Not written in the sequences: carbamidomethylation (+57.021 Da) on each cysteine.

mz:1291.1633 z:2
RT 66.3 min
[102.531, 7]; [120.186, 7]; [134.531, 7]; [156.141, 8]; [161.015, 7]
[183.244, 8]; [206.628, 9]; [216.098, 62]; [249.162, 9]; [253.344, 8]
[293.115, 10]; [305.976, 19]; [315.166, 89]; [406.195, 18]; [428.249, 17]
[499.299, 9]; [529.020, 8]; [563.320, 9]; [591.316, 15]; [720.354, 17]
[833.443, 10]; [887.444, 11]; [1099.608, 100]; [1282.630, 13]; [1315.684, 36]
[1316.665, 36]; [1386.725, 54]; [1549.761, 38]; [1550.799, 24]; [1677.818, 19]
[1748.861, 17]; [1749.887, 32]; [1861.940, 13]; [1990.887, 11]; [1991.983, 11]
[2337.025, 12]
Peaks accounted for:
| m/z | ion |
|---|---|
| 1099.608 | y9 |
| 1315.684 | y11 |
| 1386.725 | y12 |
| 1549.761 | y13 |
| 1677.818 | y14 |
| 1748.861 | y15 |
| 1861.940 | y16 |
| 216.098 | b2 |
| 315.166 | b3 |
| 428.249 | b4 |
| 591.316 | b5 |
| 720.354 | b6 |
| 833.443 | b7 |
| 887.444 | b8-17 |
| 563.320 | a5 |
| 1282.630 | precursor-17^2 |
| 293.115 | int YE |
| 406.195 | int LYE |
What it could be:
- TNVLYELAQYASEPSEQELLRK [confident]
PTMs: none | Molecular formula: C114H181N29O39 | Mass error: +1.9 ppm | Explained intensity: 70% | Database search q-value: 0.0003 | From protein: NADPH--cytochrome P450 reductase (POR, P16435)

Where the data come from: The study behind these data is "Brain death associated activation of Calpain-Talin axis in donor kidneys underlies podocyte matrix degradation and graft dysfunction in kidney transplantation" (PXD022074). Organism of origin: Homo sapiens. Proteins were cut into peptides with trypsin. Spectra from Q Exactive HF.